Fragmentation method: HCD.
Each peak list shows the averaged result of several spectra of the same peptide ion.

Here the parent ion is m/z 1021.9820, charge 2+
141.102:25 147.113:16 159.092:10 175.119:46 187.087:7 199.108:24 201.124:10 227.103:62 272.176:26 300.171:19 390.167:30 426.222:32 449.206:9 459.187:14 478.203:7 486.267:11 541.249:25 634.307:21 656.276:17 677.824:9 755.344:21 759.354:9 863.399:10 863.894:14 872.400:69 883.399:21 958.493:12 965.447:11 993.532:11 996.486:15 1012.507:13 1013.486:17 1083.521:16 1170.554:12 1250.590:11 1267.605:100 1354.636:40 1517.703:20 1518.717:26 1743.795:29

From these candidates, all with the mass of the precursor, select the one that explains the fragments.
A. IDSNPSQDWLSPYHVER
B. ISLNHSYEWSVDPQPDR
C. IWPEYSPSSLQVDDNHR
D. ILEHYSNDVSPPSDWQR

Best fit: C
Matching the b and y ions to the spectrum gives 2 for A, 3 for B, 19 for C and 2 for D.

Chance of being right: 0.99
Fragment annotation: 159.092 = imm. W | 175.119 = y1 | 199.108 = internal PE-28 | 201.124 = internal SL | 227.103 = internal PE | 272.176 = a2 | 300.171 = b2 | 390.167 = internal PEY | 426.222 = y3 | 541.249 = y4 | 634.307 = y11^2+ | 656.276 = y5 | 677.824 = y12^2+ | 755.344 = y6 | 759.354 = y13^2+ | 863.399 = y15-18^2+ | 863.894 = y15-17^2+ | 872.400 = y15^2+ | 883.399 = y7 | 965.447 = y16^2+ | 996.486 = y8 | 1083.521 = y9 | 1170.554 = y10 | 1250.590 = y11-17 | 1267.605 = y11 | 1354.636 = y12 | 1517.703 = y13 | 1518.717 = y13 13C | 1743.795 = y15